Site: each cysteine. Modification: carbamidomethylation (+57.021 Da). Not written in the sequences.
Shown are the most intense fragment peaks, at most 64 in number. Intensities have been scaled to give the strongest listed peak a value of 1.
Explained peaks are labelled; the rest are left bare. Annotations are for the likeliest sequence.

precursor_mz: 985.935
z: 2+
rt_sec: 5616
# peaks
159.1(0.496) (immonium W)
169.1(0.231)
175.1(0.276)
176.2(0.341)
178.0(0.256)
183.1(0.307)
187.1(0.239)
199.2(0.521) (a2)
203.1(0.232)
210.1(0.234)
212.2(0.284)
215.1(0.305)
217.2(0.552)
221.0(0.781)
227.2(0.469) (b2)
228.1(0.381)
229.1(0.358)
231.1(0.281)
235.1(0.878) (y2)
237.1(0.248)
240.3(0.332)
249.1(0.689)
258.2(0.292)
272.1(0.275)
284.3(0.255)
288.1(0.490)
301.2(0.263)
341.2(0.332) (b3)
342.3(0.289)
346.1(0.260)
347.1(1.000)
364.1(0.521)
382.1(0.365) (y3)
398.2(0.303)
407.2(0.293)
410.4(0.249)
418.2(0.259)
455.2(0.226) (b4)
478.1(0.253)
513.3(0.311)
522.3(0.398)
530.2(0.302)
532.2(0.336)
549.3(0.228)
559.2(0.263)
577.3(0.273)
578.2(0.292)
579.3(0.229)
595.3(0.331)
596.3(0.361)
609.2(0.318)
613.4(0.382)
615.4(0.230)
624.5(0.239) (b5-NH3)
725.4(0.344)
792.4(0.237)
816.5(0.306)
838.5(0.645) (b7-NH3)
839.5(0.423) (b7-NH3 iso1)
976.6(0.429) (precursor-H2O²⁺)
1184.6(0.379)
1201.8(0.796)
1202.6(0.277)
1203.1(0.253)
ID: LLNNWDVCADMVGTFTD (good, 85%)
Calculated mass: 1969.8550 Da; Explained intensity: 22%; Cleavages seen: 5 of 16; Measured neutral mass: 1969.855 Da; Cleavage: one end was not made by the enzyme; Order not shown by the fragments: W5-T14, T16-D17

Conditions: The protease used was trypsin. Fragmentation type: HCD. MS2 resolution: low (0.5 m/z tolerance).